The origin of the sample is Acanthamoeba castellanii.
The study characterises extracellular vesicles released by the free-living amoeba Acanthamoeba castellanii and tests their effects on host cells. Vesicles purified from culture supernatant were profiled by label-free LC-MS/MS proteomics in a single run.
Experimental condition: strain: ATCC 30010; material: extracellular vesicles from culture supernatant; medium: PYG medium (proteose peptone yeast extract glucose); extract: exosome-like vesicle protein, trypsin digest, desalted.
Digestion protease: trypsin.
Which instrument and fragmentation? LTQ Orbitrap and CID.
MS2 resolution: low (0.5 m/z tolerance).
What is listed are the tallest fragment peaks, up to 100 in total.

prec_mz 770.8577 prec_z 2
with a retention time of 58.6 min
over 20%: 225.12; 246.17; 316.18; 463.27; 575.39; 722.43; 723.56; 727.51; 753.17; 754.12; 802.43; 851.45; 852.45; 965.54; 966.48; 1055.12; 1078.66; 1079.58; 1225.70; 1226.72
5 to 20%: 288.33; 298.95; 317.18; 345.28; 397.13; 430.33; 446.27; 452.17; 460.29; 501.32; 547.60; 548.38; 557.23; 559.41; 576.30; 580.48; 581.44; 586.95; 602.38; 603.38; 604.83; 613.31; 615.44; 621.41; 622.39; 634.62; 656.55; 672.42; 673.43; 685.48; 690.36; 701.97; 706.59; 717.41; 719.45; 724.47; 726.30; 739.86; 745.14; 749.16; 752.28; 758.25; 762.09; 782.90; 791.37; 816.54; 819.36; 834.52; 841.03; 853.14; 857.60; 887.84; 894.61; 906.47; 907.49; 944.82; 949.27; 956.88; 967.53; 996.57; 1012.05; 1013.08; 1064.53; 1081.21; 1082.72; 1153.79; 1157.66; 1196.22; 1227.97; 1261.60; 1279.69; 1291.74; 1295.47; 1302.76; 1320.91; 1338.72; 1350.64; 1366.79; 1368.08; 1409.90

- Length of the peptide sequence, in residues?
  12 residues long.

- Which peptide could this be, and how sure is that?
  WEFLNEFDDVAR (confidence 99%)

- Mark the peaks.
  y2 246.17
a2 288.33
b2 316.18
y3 345.28
b3-NH3 446.27
y4 460.29
b3 463.27
a4 548.38
y5 575.39
y10++ 613.31
b5-H2O 672.42
b5-NH3 673.43
b5 690.36
y6 722.43
precursor-H2O++ 762.09
b6-NH3 802.43
b6 819.36
y7 851.45
y7 isotope 852.45
y8 965.54
b8-NH3 1064.53
y9 1078.66
y9 isotope 1079.58
y10 1225.70
a11 1338.72
b11 1366.79

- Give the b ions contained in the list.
  b2, b3, b5, b6 and b11.